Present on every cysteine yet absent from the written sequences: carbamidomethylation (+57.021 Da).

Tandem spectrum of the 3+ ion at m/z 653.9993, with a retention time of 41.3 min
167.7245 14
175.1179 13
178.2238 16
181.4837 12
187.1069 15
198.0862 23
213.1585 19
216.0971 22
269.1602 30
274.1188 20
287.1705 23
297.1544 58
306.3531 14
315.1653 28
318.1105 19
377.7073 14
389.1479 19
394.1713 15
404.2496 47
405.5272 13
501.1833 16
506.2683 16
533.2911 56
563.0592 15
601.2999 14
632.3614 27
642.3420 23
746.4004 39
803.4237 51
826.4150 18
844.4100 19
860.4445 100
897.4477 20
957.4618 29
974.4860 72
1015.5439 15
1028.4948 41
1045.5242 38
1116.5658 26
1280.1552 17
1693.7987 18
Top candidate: AGSVIVDMAAANGGNVEGTVK
Probability: 99%
PTMs: none | Mass error: +1.5 ppm | Share of listed intensity explained: 76% | Order not fixed by the main ion series: A1-S3, I5-D7, M8-A9, G18-K21
Explained peaks: 187.1069 int. SV; 198.0862 b3-H2O; 213.1585 int. VI; 216.0971 b3; 274.1188 int. MAA; 287.1705 a4; 297.1544 b4-H2O; 315.1653 b4; 318.1105 int. DMA; 389.1479 int. DMAA; 404.2496 y4; 533.2911 y5; 632.3614 y6; 642.3420 b7; 746.4004 y7; 803.4237 y8; 826.4150 b9-H2O; 860.4445 y9; 897.4477 b10-H2O; 957.4618 y10-NH3; 974.4860 y10; 1028.4948 y11-NH3; 1045.5242 y11; 1116.5658 y12

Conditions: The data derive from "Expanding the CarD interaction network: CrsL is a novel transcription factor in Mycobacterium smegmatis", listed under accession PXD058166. Organism(s): Mycolicibacterium smegmatis. The sample: material: cells; genotype: wild type (untagged); time: stationary phase (24 h); medium: Middlebrook 7H9 with 0.2% glycerol and 0.05% Tween 80; extract: anti-FLAG immunoprecipitation eluate. For digestion, trypsin was used. Acquisition details: instrument Orbitrap Fusion Lumos, fragmentation HCD.